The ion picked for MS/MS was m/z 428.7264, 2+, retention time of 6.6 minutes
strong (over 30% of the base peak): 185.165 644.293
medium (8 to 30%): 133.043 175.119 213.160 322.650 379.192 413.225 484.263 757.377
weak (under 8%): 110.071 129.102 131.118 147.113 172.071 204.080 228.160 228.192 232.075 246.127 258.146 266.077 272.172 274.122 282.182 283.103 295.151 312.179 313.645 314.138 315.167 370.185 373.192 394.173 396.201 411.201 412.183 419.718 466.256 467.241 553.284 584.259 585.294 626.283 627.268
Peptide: VLC[Carbamidomethyl]ATHR
ID confidence: high
Next best: none close
Mods: carbamidomethylation on C3
Molecular formula: C35H61N13O10S
Precursor mass error: -0.3 ppm
Share of listed intensity explained: 89%
Bonds covered: 6 of 6
Stretches of unproven order: none
Assigned peaks: 644.293: y5 | 185.165: a2 | 484.263: y4 | 322.650: y5(2+) | 757.377: y6 | 379.192: y6(2+) | 213.160: b2 | 413.225: y3 | 133.043: imm C(cam) | 175.119: y1 | 627.268: y5-17 | 314.138: y5-17(2+) | 312.179: y2 | 274.122: int LC[Carbamidomethyl] | 313.645: y5-18(2+) | 373.192: b3 | 626.283: y5-18 | 204.080: int C[Carbamidomethyl]A-28 | 232.075: int C[Carbamidomethyl]A | 246.127: int LC[Carbamidomethyl]-28 | 370.185: y6-18(2+) | 466.256: y4-18 | 110.071: imm H | 295.151: y2-17 | 396.201: y3-17 | 467.241: y4-17 | 419.718: p-18(2+)

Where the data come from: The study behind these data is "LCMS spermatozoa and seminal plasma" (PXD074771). Source species: Equus caballus. The digesting enzyme was trypsin. For these measurements the instrument was Q Exactive HF and fragmentation was done by HCD.